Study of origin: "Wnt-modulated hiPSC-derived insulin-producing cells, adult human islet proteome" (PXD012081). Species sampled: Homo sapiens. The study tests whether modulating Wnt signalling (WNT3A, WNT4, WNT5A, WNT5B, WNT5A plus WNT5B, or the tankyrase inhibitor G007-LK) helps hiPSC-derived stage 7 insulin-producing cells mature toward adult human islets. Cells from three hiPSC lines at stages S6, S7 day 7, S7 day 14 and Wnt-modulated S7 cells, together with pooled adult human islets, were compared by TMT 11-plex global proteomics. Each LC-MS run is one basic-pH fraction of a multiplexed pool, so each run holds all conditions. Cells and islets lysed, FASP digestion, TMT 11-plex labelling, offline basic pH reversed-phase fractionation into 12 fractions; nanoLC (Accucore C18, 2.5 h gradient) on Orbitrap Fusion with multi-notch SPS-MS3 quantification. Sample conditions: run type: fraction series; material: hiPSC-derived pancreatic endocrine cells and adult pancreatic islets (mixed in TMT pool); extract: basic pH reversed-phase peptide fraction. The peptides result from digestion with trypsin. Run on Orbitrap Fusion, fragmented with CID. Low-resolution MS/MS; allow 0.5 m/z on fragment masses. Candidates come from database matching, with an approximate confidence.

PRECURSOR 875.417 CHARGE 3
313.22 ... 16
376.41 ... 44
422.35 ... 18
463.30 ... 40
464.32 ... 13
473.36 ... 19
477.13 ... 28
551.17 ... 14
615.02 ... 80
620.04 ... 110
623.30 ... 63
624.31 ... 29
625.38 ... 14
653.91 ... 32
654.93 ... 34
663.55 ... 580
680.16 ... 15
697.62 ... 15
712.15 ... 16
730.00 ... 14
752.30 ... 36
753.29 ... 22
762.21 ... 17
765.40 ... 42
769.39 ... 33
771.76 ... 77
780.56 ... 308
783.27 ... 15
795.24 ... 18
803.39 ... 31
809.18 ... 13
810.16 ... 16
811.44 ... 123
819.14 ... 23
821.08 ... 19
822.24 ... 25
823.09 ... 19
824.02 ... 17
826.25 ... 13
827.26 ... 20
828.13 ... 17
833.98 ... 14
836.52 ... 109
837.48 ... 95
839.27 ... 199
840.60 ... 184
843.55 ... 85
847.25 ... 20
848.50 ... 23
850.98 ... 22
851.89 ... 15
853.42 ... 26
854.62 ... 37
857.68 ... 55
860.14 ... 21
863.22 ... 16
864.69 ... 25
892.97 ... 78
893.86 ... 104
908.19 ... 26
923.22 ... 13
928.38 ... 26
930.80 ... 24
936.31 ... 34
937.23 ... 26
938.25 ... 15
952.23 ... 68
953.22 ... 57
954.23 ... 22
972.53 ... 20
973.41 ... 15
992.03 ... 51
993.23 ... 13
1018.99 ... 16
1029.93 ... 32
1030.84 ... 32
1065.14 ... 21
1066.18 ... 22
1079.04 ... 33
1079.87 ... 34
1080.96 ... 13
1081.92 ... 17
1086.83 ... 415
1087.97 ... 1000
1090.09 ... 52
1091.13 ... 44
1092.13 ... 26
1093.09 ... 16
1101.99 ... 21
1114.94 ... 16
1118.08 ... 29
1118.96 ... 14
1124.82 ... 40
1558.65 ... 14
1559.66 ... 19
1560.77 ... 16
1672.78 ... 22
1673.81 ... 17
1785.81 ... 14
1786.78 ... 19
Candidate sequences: {"QYMEEENYDK[TMT6plex]IISEC[Carbamidomethyl]SK[TMT6plex]": 0.90}
Intensity explained: 20%
Cleavages seen: 9 of 16
Protein match: Mitochondrial import receptor subunit TOM70 (TOMM70, O94826)
Organism: Homo sapiens
Residues the ladder does not order: Q1-E6, D9-K10, S16-K17
Fragment assignments: 463.30 (y(2)); 464.32 (y(2) isotope); 623.30 (y(3)); 624.31 (y(3) isotope); 752.30 (y(4)); 753.29 (y(4) isotope); 769.39 (y(9)++); 780.56 (b(10)++); 822.24 (y(5)-NH3); 836.52 (b(11)++); 839.27 (y(5)); 850.98 (y(10)++); 893.86 (b(12)++); 908.19 (y(11)++); 952.23 (y(6)); 1672.78 (b(11)); 1673.81 (b(11) isotope)